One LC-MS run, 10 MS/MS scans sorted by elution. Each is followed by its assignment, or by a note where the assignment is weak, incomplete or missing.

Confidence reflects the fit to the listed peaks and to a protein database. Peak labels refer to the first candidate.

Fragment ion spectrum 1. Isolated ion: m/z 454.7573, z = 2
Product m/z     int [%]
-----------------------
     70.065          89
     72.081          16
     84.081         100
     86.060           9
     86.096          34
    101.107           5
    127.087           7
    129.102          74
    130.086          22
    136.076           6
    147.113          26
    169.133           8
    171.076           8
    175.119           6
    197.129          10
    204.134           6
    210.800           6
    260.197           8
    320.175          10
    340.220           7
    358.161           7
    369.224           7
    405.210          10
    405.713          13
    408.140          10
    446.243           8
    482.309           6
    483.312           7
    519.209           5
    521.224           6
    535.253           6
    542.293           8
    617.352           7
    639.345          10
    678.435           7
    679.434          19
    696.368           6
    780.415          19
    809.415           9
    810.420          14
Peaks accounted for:
y1 +K	147.113
y2 +L	260.197
y5 +N[Deamidated]EL	617.352
y6 +Y	780.415
y1-H2O	129.102
y1-NH3	130.086
b4-NH3	519.209
a1	101.107
parent-NH3^2	446.243
internal N[Deamidated]EL	358.161
internal YN[Deamidated]E	408.140
internal YN[Deamidated]EL	521.224
imm(K-NH3)	84.081
imm(L/I)	86.096
imm(Y)	136.076
Top hit: KYN[Deamidated]ELLK (prob. 90%)
Elemental formula: C42H69N9O13

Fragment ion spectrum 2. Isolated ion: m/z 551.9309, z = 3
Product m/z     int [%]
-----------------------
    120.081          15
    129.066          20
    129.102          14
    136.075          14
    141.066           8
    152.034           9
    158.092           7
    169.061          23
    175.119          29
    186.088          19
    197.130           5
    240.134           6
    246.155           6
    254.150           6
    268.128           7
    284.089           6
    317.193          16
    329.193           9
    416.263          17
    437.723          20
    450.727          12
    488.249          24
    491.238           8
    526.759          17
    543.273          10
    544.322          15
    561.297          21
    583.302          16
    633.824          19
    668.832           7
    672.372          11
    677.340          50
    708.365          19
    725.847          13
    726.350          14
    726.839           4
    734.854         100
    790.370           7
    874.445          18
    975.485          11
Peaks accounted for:
y1 +R	175.119
y2 +A	246.155
y3 +A	317.193
y4 +V	416.263
y5 +Q	544.322
y6 +Q	672.372
y9^2 +ASE[Cation:Na]	491.238
y10^2 +A	526.759
y11^2 +I	583.302
y12^2 +T	633.824
y13^2 +S	677.340
y14^2 +D	734.854
b2 +GQ	186.088
y13-NH3^2	668.832
y14-H2O^2	725.847
y15-NH3^2	790.370
b2-NH3	169.061
b3-NH3	284.089
b8-H2O	726.350
a2	158.092
Top hit: GQDSTIAASEQQVAAR + a sodium ion in place of a proton (+21.982 Da) (site open) (prob. 90%)

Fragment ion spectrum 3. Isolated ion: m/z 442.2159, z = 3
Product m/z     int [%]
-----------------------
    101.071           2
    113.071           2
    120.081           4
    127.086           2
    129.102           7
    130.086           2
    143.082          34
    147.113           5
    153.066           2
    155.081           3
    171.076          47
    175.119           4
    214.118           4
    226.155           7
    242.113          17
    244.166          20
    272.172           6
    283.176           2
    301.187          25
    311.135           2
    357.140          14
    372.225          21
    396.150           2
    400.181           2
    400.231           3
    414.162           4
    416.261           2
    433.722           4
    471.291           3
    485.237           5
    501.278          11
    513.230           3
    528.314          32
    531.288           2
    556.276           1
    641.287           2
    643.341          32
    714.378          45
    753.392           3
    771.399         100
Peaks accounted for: none made
Top hit: none found

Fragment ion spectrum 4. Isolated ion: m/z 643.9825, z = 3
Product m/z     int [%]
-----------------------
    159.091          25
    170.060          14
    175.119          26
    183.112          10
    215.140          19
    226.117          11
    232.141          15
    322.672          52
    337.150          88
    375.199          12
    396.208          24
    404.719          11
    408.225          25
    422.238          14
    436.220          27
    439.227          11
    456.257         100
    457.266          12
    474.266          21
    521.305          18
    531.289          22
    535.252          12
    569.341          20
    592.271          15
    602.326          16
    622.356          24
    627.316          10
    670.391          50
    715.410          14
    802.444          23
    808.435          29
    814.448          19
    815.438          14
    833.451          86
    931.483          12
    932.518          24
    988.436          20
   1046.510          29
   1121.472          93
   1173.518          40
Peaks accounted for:
y1 +R	175.119
y2 +G	232.141
y4 +LE	474.266
y5 +G	531.289
y6^2 +P[Oxidation]	322.672
y8 +GL	814.448
b6	535.252
b7 +G	592.271
b11	988.436
b13 +QG	1173.518
y4-H2O	456.257
y6-NH3	627.316
Top hit: GPP[Oxidation]GPP[Oxidation]GPP[Oxidation]GEQGLP[Oxidation]GLEGR (prob. 55%)

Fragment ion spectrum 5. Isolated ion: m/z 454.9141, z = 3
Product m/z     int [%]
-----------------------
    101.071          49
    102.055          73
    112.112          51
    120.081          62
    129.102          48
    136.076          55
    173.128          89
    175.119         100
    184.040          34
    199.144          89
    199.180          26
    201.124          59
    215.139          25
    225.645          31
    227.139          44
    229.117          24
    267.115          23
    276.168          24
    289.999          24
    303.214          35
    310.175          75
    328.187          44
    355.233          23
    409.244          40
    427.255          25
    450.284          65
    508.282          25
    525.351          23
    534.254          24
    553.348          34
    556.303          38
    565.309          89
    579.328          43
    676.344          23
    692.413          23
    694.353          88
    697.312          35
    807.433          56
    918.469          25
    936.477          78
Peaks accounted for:
y1 +R	175.119
y2 +K	303.214
y3 +F	450.284
y3^2	225.645
y4 +D	565.309
y5 +E	694.353
y6 +L	807.433
y7 +E	936.477
b2 +[Delta:H(2)C(2)]-IS	227.139
b3 +T	328.187
b4 +V	427.255
b5 +E	556.303
y5-H2O	676.344
y7-H2O	918.469
b3-H2O	310.175
b4-H2O	409.244
a1	112.112
a2	199.144
internal TV-CO	173.128
internal TV	201.124
internal VE	229.117
internal FK	276.168
imm(E)	102.055
imm(F)	120.081
Top hit: [Delta:H(2)C(2)]-ISTVELEDFKR (prob. 90%)

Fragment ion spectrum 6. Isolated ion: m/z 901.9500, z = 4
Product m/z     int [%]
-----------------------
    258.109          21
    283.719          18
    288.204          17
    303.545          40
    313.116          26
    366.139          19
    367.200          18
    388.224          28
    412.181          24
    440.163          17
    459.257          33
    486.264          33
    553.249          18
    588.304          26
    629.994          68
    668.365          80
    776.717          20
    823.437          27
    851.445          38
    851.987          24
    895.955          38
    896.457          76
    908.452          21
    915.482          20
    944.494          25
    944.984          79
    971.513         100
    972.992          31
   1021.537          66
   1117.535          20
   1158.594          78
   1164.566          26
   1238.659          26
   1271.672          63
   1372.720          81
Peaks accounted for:
y4	388.224
y10	971.513
y10^2	486.264
y13 +PGL	1238.659
y14^2 +P	668.365
y19^2	895.955
y20^2 +P	944.494
y20^3	629.994
y21^2 +G	972.992
b10	908.452
b11 +L	1021.537
b12-NH3	1117.535
internal P[Oxidation]GS	258.109
internal P[Oxidation]GPV	367.200
internal PPGPM[Oxidation]G	553.249
y19^2 isotope	896.457
Top hit: GIP[Oxidation]GPVGEQGLP[Oxidation]GSP[Oxidation]GPDGPPGPM[Oxidation]GPPGLP[Oxidation]GLKGDSGPK (prob. 20%) / GIP[Oxidation]GPVGEQGLPGSP[Oxidation]GP[Oxidation]DGPP[Oxidation]GPMGPPGLP[Oxidation]GLKGDSGPK (prob. 15%)

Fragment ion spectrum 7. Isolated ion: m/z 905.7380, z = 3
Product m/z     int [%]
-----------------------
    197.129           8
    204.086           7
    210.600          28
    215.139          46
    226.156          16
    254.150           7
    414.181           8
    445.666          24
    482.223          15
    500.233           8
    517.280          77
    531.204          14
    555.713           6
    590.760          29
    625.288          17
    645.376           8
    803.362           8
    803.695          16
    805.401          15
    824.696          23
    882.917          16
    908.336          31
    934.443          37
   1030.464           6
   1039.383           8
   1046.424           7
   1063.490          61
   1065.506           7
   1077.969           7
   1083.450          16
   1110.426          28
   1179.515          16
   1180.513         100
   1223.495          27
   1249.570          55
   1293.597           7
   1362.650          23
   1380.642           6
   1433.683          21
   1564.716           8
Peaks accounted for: none made
Top hit: unassigned

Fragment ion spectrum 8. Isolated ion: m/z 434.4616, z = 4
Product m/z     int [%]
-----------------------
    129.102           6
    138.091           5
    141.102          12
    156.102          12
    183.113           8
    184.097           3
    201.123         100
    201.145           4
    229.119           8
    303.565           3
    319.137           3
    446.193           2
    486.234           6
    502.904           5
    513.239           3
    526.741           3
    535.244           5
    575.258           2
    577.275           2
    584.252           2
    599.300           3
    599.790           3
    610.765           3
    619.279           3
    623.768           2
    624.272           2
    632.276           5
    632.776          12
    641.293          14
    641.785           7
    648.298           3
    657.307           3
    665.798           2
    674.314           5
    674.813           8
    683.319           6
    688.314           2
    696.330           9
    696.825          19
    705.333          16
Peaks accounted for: none made
Top hit: none found

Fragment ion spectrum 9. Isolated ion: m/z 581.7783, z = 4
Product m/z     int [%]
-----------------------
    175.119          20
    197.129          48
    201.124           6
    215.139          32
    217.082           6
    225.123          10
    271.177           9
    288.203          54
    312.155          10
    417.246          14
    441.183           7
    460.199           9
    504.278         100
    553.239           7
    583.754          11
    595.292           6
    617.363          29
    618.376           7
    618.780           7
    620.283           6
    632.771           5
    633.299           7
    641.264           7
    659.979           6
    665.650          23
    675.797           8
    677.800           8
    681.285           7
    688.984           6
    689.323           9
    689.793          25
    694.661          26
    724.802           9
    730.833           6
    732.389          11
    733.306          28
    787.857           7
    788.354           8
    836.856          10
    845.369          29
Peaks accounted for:
y1 +R	175.119
y2 +L	288.203
y3 +E	417.246
y4 +S	504.278
y5 +I	617.363
y6 +D	732.389
y11^2	677.800
y2-NH3	271.177
b2-H2O	225.123
b3-H2O	312.155
a2	215.139
internal IS	201.124
internal DT	217.082
Top hit: EISPDTTLLDLQNNDISELR, carrying a calcium ion in place of two protons (+37.947 Da) at an undetermined site (prob. 40%)

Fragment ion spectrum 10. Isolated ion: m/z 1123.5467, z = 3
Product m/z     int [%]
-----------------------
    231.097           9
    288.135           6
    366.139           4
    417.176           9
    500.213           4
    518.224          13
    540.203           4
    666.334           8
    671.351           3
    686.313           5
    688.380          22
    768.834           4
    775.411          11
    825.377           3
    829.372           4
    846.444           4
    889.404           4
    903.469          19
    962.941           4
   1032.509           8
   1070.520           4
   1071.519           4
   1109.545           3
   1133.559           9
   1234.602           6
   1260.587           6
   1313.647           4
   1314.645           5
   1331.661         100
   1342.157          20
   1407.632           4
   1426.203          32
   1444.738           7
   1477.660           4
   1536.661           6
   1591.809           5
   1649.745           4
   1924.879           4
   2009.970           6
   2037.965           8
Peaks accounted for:
y6	688.380
y7 +S	775.411
y8 +A	846.444
y9 +G	903.469
y10 +E	1032.509
y11 +T	1133.559
y12 +T	1234.602
y13 +P	1331.661
y13^2	666.334
y14 +I	1444.738
y15 +F	1591.809
y25^2	1342.157
y27^2 +PA	1426.203
b2 +TE	231.097
b3 +W	417.176
b4 +T	518.224
b6 +PA	686.313
b13	1407.632
b14 +E	1536.661
b15 +I	1649.745
b17 +QF	1924.879
b18 +I	2037.965
y6-NH3	671.351
y13-H2O	1313.647
y13-NH3	1314.645
b4-H2O	500.213
a18	2009.970
internal WT	288.135
Top hit: TEWTPAPGPVDAYEIQFIPTTEGASPPFTAR + a sodium ion in place of a proton (+21.982 Da) (site open) (prob. 90%)

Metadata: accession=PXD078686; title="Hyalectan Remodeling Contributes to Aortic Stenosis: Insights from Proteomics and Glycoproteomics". Source organism: Homo sapiens. Recorded for this sample: material: aortic valve leaflet; extract: 4 M guanidine hydrochloride extract (core matrisome), deglycosylated. The protease used was trypsin. The mass spectrometer used was Q Exactive HF, with HCD as the fragmentation method.